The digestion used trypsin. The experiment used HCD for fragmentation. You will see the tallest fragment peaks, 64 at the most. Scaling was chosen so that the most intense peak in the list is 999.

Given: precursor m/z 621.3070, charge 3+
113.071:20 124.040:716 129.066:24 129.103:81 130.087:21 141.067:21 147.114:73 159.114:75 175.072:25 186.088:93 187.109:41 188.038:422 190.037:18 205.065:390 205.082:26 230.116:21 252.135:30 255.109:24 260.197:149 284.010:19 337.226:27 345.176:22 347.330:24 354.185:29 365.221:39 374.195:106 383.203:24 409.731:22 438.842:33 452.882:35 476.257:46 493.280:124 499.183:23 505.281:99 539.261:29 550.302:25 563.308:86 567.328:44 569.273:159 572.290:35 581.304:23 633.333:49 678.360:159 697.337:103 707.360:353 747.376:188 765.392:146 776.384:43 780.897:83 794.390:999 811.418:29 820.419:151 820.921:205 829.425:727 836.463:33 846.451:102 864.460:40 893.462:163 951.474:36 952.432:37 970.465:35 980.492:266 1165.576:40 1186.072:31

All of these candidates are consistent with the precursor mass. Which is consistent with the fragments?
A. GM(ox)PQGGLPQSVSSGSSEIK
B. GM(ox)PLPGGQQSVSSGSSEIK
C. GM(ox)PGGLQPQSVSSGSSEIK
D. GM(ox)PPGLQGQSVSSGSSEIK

Option D. Matches (b and y ions) = 11 for A, 12 for B, 11 for C and 14 for D.

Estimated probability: 99%
Ion assignments:
794.390  y8+
829.425  y17++
205.065  b2+
707.360  y7+
980.492  y10+
820.921  y17-NH3++
893.462  y9+
569.273  b6+
820.419  y17-H2O++
260.197  y2+
493.280  int. PPGLQ
697.337  b7+
505.281  b6-CH4SO+
186.088  int. QG
563.308  y5+
780.897  y16++
129.103  y1-H2O+
159.114  int. SV-CO
147.114  y1+
633.333  b7-CH4SO+
776.384  y8-H2O+
187.109  int. SV
1165.576  y12+
365.221  int. PPGL
952.432  b10-NH3+
252.135  int. PPG
354.185  y7++
550.302  int. PPGLQG
175.072  int. SS
581.304  int. PGLQGQ
345.176  y7-H2O++
141.067  b2-CH4SO+
130.087  y1-NH3+